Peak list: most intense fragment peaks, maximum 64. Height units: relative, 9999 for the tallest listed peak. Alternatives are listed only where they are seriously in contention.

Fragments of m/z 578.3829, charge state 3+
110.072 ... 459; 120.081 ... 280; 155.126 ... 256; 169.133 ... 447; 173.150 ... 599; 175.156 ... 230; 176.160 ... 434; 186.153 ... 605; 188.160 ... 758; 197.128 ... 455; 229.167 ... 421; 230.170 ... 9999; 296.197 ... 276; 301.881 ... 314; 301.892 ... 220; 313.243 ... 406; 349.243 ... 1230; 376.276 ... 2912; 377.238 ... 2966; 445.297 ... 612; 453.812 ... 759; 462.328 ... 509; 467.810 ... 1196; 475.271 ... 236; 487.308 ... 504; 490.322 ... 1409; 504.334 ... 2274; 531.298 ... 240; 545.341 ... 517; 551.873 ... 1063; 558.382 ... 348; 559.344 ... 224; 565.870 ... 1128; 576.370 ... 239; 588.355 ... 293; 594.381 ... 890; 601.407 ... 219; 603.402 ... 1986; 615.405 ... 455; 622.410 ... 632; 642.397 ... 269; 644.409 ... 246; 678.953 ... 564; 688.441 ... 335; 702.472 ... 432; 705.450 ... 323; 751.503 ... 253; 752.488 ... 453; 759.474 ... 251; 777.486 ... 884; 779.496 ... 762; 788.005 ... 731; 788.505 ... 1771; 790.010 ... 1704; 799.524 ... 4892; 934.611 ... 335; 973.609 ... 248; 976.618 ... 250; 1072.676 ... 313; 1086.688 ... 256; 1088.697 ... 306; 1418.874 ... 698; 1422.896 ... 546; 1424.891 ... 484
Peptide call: (tmt)-FISK(tmt)PVVQK(tmt), probability 0.99
Modifications: a TMT 6/10/11-plex tag on the N-terminus, a TMT 6/10/11-plex tag on K4 and a TMT 6/10/11-plex tag on K9; Elemental formula: C74[13C]12H144N15[15N]3O18; Calculated monoisotopic mass: 1732.1220 Da; Protein match: Titin (Ttn, A2ASS6); Species: Mus musculus; Peptide ends: one end was not made by the enzyme
What each peak is: y1 at 376.28 | y2 at 504.33 | y3 at 603.40 | y4 at 702.47 | y5 at 799.52 | y7++ at 622.41 | y8++ at 678.95 | b1 at 377.24 | b2 at 490.32 | b4 at 934.61 | b4++ at 467.81 | b6++ at 565.87 | b7++ at 615.41 | y2-NH3 at 487.31 | b3-H2O at 559.34 | a1 at 349.24 | a2 at 462.33 | int(PV-CO) at 169.13 | int(PV) at 197.13 | int(PVV) at 296.20 | int(SK(tmt)) at 445.30 | int(ISK(tmt)) at 558.38 | immonium F at 120.08 | cleaved tag at 230.17

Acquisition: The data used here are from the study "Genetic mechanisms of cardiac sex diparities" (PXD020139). Sample from Mus musculus. Recorded for this sample: material: heart; mixed conditions: sexes and strains or genotypes in one TMT set; fraction: 3. Protease for the digest: trypsin. Fragmentation: HCD; instrument: Q Exactive HF.